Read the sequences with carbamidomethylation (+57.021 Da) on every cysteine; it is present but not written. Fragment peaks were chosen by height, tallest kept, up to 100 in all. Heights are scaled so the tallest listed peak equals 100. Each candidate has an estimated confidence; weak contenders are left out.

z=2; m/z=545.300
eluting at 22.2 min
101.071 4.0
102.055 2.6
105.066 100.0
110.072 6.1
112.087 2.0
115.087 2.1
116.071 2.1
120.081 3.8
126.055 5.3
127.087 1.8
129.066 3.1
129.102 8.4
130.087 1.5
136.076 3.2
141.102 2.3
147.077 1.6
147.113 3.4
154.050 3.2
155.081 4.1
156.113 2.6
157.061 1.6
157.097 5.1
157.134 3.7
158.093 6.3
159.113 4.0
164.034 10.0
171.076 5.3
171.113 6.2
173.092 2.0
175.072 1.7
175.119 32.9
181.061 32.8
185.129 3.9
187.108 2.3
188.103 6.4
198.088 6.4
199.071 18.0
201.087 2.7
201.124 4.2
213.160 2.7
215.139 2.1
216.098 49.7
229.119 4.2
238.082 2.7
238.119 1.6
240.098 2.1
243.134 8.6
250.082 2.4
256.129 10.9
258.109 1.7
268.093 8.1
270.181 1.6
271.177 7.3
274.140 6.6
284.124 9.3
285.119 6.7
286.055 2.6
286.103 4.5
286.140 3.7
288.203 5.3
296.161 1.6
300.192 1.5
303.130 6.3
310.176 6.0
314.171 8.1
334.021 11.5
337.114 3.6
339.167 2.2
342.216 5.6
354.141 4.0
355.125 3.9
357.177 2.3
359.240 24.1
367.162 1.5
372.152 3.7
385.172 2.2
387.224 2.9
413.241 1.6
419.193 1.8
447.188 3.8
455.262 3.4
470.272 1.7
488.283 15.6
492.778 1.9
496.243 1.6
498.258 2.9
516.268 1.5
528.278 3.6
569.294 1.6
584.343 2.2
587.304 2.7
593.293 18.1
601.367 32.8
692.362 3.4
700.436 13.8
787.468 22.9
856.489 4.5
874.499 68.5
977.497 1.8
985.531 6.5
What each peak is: y1 at 175.12, y2 at 288.20, y3 at 359.24, y4 at 488.28, y5 at 601.37, y6 at 700.44, y7 at 787.47, y8 at 874.50, b2 at 216.10, b3 at 303.13, y1-NH3 at 158.09, y2-NH3 at 271.18, y3-NH3 at 342.22, y4-H2O at 470.27, y5-NH3 at 584.34, y8-H2O at 856.49, y9-NH3 at 985.53, y9-H2O 2+ at 492.78, b2-H2O at 198.09, b2-NH3 at 199.07, b3-H2O at 285.12, b3-NH3 at 286.10, b4-H2O at 372.15, a2 at 188.10, int. SS-CO at 147.08, int. SS-H2O at 157.06, int. AI-CO at 157.13, int. SV-CO at 159.11, int. EA-CO at 173.09, int. SS at 175.07, int. AI at 185.13, int. SV at 187.11, int. EA at 201.09, int. VL at 213.16, int. LE-CO at 215.14, int. LE at 243.13, int. SSV-H2O at 256.13, int. SSV at 274.14, int. LEA-H2O at 296.16, int. SVL at 300.19, int. LEA at 314.17, int. SSVL at 387.22, int. VLEA at 413.24, Q immonium at 101.07, E immonium at 102.06, R-NH3 immonium at 112.09
Matches:
  SQSSVLEAIR, probability 0.99
Modified residues: none | Elemental formula: C45H80N14O17 | Share of listed intensity explained: 56% | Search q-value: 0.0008 | Order taken from the database: S1-Q2

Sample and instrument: organism=Mus musculus. The study asks how the tendon lineage factor scleraxis modulates tendon cell activity during growth. Plantaris tendons from wild type and scleraxis mutant mice were collected after 7 and 14 days of mechanical overload (n=4 per group) and analysed by label-free proteomics. Sample conditions: material: plantaris tendon; genotype: wild type; treatment: mechanical overload; time: 7 days overload; extract: 4 M guanidine-HCl soluble fraction. Proteolytic enzyme: trypsin. Acquisition instrument: Q Exactive.